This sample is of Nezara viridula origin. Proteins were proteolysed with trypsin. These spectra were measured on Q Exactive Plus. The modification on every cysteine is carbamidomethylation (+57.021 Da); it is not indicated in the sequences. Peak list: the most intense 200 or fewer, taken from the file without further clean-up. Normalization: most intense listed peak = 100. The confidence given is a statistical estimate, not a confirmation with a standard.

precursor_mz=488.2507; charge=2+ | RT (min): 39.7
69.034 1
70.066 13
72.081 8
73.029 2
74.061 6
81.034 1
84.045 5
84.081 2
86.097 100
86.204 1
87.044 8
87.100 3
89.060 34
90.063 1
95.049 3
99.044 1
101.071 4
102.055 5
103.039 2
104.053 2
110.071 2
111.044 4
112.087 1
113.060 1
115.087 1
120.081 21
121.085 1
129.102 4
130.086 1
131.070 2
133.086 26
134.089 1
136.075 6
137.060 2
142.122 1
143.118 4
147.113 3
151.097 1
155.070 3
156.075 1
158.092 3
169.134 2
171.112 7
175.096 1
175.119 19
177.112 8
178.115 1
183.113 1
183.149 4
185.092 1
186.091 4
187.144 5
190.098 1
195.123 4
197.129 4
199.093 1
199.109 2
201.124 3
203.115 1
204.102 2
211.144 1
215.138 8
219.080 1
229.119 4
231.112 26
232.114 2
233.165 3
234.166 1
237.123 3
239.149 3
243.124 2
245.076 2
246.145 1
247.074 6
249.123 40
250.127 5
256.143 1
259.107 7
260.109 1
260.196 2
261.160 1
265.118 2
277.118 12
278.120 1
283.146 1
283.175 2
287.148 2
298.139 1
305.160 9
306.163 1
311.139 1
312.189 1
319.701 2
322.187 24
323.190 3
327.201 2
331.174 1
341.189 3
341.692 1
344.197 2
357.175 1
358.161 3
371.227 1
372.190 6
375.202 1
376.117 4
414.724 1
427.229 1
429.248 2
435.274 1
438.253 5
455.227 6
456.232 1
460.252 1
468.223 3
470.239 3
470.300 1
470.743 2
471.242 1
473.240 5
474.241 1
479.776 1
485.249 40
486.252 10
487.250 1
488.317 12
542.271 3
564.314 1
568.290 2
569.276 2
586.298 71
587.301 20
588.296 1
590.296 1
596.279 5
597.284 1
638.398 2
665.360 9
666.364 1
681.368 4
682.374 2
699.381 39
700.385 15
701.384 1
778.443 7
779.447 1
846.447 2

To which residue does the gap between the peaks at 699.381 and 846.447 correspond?
The residue matching the gap of 147.066 is phenylalanine (F), residue mass 147.068.

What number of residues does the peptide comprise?
Peptide length = 7 residues.

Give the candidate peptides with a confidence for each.
1. EFLTYFR [99%]

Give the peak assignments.
| m/z | ion |
|---|---|
| 86.097 | immonium L/I |
| 586.298 | y4+ |
| 249.123 | a2+ |
| 485.249 | y3+ |
| 699.381 | y5+ |
| 322.187 | y2+ |
| 120.081 | immonium F |
| 587.301 | y4+ M+1 |
| 175.119 | y1+ |
| 700.385 | y5+ M+1 |
| 277.118 | b2+ |
| 486.252 | y3+ M+1 |
| 305.160 | y2-NH3+ |
| 215.138 | LT internal |
| 259.107 | b2-H2O+ |
| 136.075 | immonium Y |
| 74.061 | immonium T |
| 372.190 | b3-H2O+ |
| 187.144 | LT-CO internal |
| 473.240 | b4-H2O+ |
| 84.045 | immonium E-H2O |
| 102.055 | a1+ |
| 250.127 | a2+ M+1 |
| 681.368 | y5-H2O+ |
| 197.129 | LT-H2O internal |
| 468.223 | y3-NH3+ |
| 341.189 | y5-H2O++ |
| 323.190 | y2+ M+1 |
| 237.123 | TY-CO internal |
| 87.100 | immonium L/I M+1 |
| 158.092 | y1-NH3+ |
| 233.165 | FL-CO internal |
| 265.118 | TY internal |
| 568.290 | y4-H2O+ |
| 569.276 | y4-NH3+ |
| 682.374 | y5-H2O+ M+1 |
| 846.447 | y6+ |
| 278.120 | b2+ M+1 |
| 474.241 | b4-H2O+ M+1 |
| 311.139 | YF internal |
| 701.384 | y5+ M+2 |
| 414.724 | y6-H2O++ |
| 283.146 | YF-CO internal |
| 112.087 | immonium R-NH3 |
| 306.163 | y2-NH3+ M+1 |
| 260.109 | b2-H2O+ M+1 |
| 261.160 | FL internal |
| 341.692 | y5-H2O++ M+1 |
| 487.250 | y3+ M+2 |
| 121.085 | immonium F M+1 |
| 234.166 | FL-CO internal M+1 |

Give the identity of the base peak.
Peak at m/z 86.097, assigned immonium L/I: the immonium ion of leucine or isoleucine.